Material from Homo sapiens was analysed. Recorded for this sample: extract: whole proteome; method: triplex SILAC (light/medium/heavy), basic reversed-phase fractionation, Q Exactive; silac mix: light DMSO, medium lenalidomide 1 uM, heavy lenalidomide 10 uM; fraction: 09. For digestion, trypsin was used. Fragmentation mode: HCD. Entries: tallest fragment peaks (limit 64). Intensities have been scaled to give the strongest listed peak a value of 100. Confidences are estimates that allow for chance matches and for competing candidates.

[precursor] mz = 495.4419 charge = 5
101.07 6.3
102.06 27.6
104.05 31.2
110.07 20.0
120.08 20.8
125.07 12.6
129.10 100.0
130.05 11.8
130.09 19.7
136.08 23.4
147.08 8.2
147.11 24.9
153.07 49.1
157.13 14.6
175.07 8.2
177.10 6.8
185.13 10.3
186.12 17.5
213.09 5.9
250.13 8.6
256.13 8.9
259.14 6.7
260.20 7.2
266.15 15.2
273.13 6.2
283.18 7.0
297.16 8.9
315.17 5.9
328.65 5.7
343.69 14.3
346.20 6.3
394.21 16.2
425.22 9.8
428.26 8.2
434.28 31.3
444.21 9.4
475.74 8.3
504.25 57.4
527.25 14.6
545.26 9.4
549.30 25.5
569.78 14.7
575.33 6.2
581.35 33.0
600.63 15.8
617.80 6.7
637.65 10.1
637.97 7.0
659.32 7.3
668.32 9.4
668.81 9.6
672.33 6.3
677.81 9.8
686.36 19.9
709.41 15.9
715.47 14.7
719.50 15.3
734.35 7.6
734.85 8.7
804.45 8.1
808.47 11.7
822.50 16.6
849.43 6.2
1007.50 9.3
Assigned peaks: 147.11 [y1 +K], 260.20 [y2 +L], 549.30 [y5 +GMT], 686.36 [y6 +H], 343.69 [y6++], 849.43 [y7 +Y], 425.22 [y7++], 475.74 [y8++ +T], 1007.50 [y9 +G], 504.25 [y9++], 569.78 [y10++ +M], 677.81 [y12++ +DT], 734.35 [y13++ +I], 600.63 [y16+++ +GFK], 186.12 [b2 +GK], 315.17 [b3 +E], 444.21 [b4 +E], 545.26 [b5 +T], 273.13 [b5++], 617.80 [b11++], 668.32 [b12++ +T], 129.10 [y1-H2O], 130.09 [y1-NH3], 266.15 [y5-H2O++], 668.81 [y12-H2O++], 297.16 [b3-H2O], 527.25 [b5-H2O], 328.65 [b6-H2O++], 659.32 [b12-H2O++], 102.06 [immonium E], 104.05 [immonium M], 110.07 [immonium H], 120.08 [immonium F], 136.08 [immonium Y], 734.85 [y13++ isotope]
ID: GKEETEGFKIDTMGTYHGMTLK
How sure: 99%
Could also be: none found
Mods: none
Molecular formula: C107H169N27O36S2
Monoisotopic mass: 2472.1665 Da
Error: +2.7 ppm
Neutral mass: 2472.173 Da
Residues the ladder does not order: G1-K2, G7-K9, G18-T20